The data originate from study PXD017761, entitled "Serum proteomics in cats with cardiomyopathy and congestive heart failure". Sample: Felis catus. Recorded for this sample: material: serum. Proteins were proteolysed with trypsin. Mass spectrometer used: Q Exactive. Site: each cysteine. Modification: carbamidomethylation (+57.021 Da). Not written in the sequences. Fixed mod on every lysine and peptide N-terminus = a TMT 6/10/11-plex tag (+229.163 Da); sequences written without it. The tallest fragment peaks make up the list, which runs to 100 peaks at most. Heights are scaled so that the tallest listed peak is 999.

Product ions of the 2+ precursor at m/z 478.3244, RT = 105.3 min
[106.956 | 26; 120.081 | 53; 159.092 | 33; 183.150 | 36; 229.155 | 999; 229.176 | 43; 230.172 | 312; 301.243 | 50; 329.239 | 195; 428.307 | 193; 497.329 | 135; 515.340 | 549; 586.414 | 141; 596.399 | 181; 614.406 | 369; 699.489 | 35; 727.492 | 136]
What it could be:
#1 VVSVLPI (prob. 98%)
Formula: C43[13C]4H83N8[15N]O11
Precursor mass error: +2.7 ppm
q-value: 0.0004
Termini: one end was not made by the enzyme
Order taken from the database: P6-I7
Ion assignments: y2 229.155 | b3 515.340 | b4 614.406 | tag ion 230.172 | b1 329.239 | b2 428.307 | b4-H2O 596.399 | a4 586.414 | b5 727.492 | b3-H2O 497.329 | a1 301.243